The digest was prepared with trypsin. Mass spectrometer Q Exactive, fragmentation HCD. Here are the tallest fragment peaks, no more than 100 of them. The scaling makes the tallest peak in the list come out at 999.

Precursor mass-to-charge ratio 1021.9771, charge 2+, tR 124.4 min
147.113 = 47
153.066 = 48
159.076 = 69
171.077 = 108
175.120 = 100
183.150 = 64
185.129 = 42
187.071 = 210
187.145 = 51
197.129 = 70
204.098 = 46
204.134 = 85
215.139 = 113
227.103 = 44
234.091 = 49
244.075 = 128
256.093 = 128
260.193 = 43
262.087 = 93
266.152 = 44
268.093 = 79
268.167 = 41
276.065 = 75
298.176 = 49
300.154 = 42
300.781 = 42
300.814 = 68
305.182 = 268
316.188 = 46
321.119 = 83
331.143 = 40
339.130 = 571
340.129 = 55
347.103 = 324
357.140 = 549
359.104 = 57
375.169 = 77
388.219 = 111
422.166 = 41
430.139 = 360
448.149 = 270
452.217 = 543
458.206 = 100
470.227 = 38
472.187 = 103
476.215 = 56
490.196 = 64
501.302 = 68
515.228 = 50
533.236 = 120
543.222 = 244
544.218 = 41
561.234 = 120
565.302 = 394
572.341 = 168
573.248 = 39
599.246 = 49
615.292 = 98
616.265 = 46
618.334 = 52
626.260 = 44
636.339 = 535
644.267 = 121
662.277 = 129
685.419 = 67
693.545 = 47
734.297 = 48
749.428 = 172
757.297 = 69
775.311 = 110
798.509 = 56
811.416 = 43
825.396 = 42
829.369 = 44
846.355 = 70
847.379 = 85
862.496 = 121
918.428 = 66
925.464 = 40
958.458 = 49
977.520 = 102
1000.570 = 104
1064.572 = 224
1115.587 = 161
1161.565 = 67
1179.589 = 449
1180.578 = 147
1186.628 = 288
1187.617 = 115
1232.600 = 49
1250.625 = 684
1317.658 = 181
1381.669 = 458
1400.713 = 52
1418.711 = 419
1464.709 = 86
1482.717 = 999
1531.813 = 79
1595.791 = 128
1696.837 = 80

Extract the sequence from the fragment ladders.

The precursor ion (m/z 1021.9771, charge 2+) has a neutral mass of 2041.940 Da.

In the y series, reading runs from the C-terminus and begins at water plus a proton (19.018):
y1 147.113: +128.095 = K
y2 204.134: +57.021 = G
y3 305.182: +101.048 = T
y4 452.217: +147.035 = M(+15.99)
y5 565.302: +113.085 = L/I
y6 636.339: +71.037 = A
y7 749.428: +113.089 = L/I
y8 862.496: +113.068 = L/I
y9 977.520: +115.024 = D
y10 1064.572: +87.052 = S
y11 1179.589: +115.017 = D
y12 1250.625: +71.036 = A
y13 1381.669: +131.044 = M
y14 1482.717: +101.048 = T
y15 1595.791: +113.074 = L/I
y16 1696.837: +101.046 = T
Gap between the last y ion and the whole peptide (MH+): 346.11 = a gap that fits C(+57.02) + W (order open)

Series: b; read from: N-terminus; start: a proton (1.007):
b? 187.071: +186.064 = a gap that fits W, or A + D, or E + G (order open)
b? 347.103: +160.032 = C(+57.02)
b? 448.149: +101.046 = T
b? 561.234: +113.085 = L/I
b? 662.277: +101.043 = T

So far the sequence reads [gap 186.064]C(cam)TLTMADSDLLALM(ox)TGK, with masses in place of the unread parts. Any L could be I.

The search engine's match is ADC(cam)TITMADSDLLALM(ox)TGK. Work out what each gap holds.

Gap 186.064 -> AD (186.064)
The whole peptide comes to 2041.937 Da, against 2041.940 measured.

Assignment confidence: 99%
Ions assigned:
- 147.113: y1
- 204.134: y2
- 305.182: y3
- 452.217: y4
- 565.302: y5
- 636.339: y6
- 749.428: y7
- 862.496: y8
- 977.520: y9
- 1064.572: y10
- 1179.589: y11
- 1250.625: y12
- 1381.669: y13
- 1482.717: y14
- 1595.791: y15
- 1696.837: y16
- 187.071: b2
- 347.103: b3
- 448.149: b4
- 561.234: b5
- 662.277: b6
- 388.219: y4-CH4SO
- 501.302: y5-CH4SO
- 572.341: y6-CH4SO
- 618.334: y6-H2O
- 798.509: y8-CH4SO
- 1000.570: y10-CH4SO
- 1115.587: y11-CH4SO
- 1186.628: y12-CH4SO
- 1418.711: y14-CH4SO
- 1464.709: y14-H2O
- 1531.813: y15-CH4SO
- 430.139: b4-H2O
- 543.222: b5-H2O
- 644.267: b6-H2O
- 775.311: b7-H2O
- 846.355: b8-H2O
- 159.076: a2
- 533.236: a5
- 185.129: int(LA)
- 187.145: int(TI-CO)
- 197.129: int(TI-H2O)
- 215.139: int(TI)
- 234.091: int(C(cam)T-CO)
- 244.075: int(C(cam)T-H2O)
- 262.087: int(C(cam)T)
- 276.065: int(DC(cam))
- 298.176: int(TIT-H2O)
- 316.188: int(TIT)
- 375.169: int(C(cam)TI)
- 476.215: int(C(cam)TIT)
- 490.196: int(DC(cam)TI)